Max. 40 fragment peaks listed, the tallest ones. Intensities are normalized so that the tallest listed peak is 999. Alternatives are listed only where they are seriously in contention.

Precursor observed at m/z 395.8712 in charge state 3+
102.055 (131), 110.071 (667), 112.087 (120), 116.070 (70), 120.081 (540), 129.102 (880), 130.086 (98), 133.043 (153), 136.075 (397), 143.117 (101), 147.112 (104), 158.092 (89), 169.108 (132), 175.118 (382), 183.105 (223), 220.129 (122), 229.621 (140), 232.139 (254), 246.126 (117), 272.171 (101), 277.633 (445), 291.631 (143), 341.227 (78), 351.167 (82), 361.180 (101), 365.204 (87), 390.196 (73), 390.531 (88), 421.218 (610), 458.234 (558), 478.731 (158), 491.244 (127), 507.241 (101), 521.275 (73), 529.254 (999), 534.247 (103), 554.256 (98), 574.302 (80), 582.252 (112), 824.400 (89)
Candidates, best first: {"KTDSYRYPR": "confident, 99%"}
Modified residues: none
Monoisotopic mass: 1184.5938 Da
Mass error: -1.7 ppm
Share of listed intensity explained: 35%
Protein match: Dipeptidyl peptidase 9 (DPP9, Q86TI2)
Residues: 299-307
Measured neutral mass: 1184.592 Da
Stretches of unproven order: S4-Y7
Peaks accounted for:
112.087: immonium R-NH3
136.075: immonium Y
158.092: y1-NH3
175.118: y1
272.171: y2
390.196: parent-NH3^3+
390.531: parent-NH3^3+ isotope
421.218: y6^2+
478.731: y7^2+
529.254: y8^2+
574.302: y4-NH3
824.400: y6-NH3

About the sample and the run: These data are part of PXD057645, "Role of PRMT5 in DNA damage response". Source organism: Homo sapiens. Conditions of this sample: treatment: untreated. The enzyme used for digestion was trypsin. MS instrument: Orbitrap Exploris 240 | fragmentation: HCD.